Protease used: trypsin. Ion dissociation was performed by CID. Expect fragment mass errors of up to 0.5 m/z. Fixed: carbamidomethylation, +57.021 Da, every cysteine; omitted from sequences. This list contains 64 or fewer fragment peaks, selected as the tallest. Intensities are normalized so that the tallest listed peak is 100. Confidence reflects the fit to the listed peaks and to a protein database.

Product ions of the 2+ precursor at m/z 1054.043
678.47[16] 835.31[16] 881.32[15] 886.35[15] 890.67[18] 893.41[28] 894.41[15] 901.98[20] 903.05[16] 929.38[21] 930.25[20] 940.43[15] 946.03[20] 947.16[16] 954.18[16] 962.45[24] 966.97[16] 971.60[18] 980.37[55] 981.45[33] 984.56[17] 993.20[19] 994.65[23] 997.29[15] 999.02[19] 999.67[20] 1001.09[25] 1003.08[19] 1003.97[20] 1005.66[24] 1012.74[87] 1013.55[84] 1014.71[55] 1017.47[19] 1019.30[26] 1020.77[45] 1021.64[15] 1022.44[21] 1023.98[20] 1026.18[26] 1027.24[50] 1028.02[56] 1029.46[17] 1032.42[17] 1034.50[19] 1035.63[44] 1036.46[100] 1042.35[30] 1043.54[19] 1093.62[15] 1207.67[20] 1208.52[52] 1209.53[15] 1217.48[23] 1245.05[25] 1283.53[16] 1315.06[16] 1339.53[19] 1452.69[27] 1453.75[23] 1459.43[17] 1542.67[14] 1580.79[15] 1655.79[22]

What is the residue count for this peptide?
Residues: 18.

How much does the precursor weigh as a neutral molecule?
The expression (m/z − 1.00728) × 2 evaluates to 2106.071 Da.

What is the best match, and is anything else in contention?
- LQDGIQLMDISSQILYNR, 99%

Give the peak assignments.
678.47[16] [y5] 835.31[16] [?] 881.32[15] [b8-H2O] 886.35[15] [?] 890.67[18] [?] 893.41[28] [y7] 894.41[15] [y7 isotope] 901.98[20] [?] 903.05[16] [?] 929.38[21] [?] 930.25[20] [?] 940.43[15] [?] 946.03[20] [?] 947.16[16] [?] 954.18[16] [?] 962.45[24] [y8-H2O] 966.97[16] [?] 971.60[18] [?] 980.37[55] [y8] 981.45[33] [y8 isotope] 984.56[17] [?] 993.20[19] [?] 994.65[23] [?] 997.29[15] [?] 999.02[19] [?] 999.67[20] [?] 1001.09[25] [?] 1003.08[19] [?] 1003.97[20] [?] 1005.66[24] [?] 1012.74[87] [?] 1013.55[84] [?] 1014.71[55] [?] 1017.47[19] [?] 1019.30[26] [?] 1020.77[45] [?] 1021.64[15] [?] 1022.44[21] [?] 1023.98[20] [?] 1026.18[26] [?] 1027.24[50] [?] 1028.02[56] [?] 1029.46[17] [?] 1032.42[17] [?] 1034.50[19] [?] 1035.63[44] [?] 1036.46[100] [?] 1042.35[30] [?] 1043.54[19] [?] 1093.62[15] [y9] 1207.67[20] [?] 1208.52[52] [y10] 1209.53[15] [y10 isotope] 1217.48[23] [?] 1245.05[25] [?] 1283.53[16] [b12-H2O] 1315.06[16] [?] 1339.53[19] [y11] 1452.69[27] [y12] 1453.75[23] [y12 isotope] 1459.43[17] [?] 1542.67[14] [b14] 1580.79[15] [y13] 1655.79[22] [b15]

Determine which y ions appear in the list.
y5, y7, y8, y9, y10, y11, y12 and y13.